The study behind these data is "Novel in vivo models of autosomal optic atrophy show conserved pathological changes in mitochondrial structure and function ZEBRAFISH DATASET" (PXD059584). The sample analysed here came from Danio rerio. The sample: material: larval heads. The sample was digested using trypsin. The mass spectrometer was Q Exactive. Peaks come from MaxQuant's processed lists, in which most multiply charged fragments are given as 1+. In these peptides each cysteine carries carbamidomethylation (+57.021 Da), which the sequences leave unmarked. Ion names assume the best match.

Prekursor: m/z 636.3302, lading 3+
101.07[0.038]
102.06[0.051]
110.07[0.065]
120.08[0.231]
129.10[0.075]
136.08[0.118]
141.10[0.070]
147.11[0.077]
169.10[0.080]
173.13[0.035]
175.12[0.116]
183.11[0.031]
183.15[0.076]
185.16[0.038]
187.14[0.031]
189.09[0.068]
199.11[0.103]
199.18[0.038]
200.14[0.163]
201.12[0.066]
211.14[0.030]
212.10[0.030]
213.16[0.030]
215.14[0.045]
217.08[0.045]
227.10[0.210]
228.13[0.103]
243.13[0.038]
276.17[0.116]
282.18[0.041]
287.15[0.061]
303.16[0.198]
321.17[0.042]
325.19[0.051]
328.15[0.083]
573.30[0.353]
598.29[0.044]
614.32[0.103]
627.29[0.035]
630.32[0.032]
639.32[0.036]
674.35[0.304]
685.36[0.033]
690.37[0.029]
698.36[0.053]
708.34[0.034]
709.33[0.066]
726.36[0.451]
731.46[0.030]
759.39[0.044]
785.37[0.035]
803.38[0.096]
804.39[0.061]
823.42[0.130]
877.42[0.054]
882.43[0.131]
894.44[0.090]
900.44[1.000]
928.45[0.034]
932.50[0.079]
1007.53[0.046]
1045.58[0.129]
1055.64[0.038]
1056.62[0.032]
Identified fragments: y1 175.12, y2 276.17, y5 573.30, y5++ 287.15, y6 674.35, y8 900.44, b5 598.29, b6 726.36, b8 894.44, b9 1007.53, y7-H2O 785.37, y8-H2O 882.43, b6-H2O 708.34, b6-NH3 709.33, b8-NH3 877.42, a6 698.36, prec-H2O+++ 630.32, int(PA-CO) 141.10, int(PA) 169.10, int(PL-CO) 183.15, int(TP) 199.11, int(LN-CO) 200.14, int(PL) 211.14, int(PE) 227.10, int(LN) 228.13, int(PAL) 282.18, int(PLN) 325.19, int(PET) 328.15, Imm-Q 101.07, Imm-E 102.06
Rank 1: SPLNWQPALPETPAETR
Posterior probability: 90%
Lower-ranked matches: none
PTMs: none
Formula: C85H131N23O27
Precursor error: +5.4 ppm
Explained intensity: 65%
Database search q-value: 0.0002
From protein: Signal peptidase complex subunit 1 (spcs1, Q499B2)
Protein positions: 73-89
Protein's organism: Danio rerio
Observed mass: 1905.969 Da
Order not shown by the fragments: S1-W5, P7-A8, P10-E11, P13-E15